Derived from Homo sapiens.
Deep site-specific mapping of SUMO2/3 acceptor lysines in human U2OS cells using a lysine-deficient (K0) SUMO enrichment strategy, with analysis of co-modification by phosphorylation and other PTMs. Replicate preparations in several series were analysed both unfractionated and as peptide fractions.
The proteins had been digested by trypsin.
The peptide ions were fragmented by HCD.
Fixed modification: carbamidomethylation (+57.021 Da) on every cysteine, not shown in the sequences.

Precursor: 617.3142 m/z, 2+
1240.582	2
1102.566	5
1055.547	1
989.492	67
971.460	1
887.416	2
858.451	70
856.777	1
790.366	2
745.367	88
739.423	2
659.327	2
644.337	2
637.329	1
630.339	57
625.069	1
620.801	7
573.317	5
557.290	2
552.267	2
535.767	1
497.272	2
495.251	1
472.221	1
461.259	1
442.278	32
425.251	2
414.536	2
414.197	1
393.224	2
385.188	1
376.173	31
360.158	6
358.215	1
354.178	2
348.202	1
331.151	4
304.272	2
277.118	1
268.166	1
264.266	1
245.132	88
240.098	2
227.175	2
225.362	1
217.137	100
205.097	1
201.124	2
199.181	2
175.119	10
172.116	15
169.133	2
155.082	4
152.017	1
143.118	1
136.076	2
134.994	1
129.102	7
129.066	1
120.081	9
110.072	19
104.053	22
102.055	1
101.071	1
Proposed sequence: MLMLDGMPAVR
Conf.: very strong, 99%
Modified residues: none | Formula: C52H92N14O14S3 | Monoisotopic mass: 1232.6080 Da | Error: +4.8 ppm | Share of listed intensity explained: 82% | Protein: Krueppel-like factor 12 (KLF12, Q9Y4X4) | Organism: Homo sapiens | Stretches of unproven order: P8-V10
Ions assigned:
y1	175.12
y4	442.28
y5	573.32
y6	630.34
y7	745.37
y8	858.45
y9	989.49
y9 2+	495.25
y10	1102.57
b2	245.13
b3	376.17
y4-NH3	425.25
a2	217.14
internal-PAV	268.17
internal-LML	358.22
internal-MLD	360.16
imm M	104.05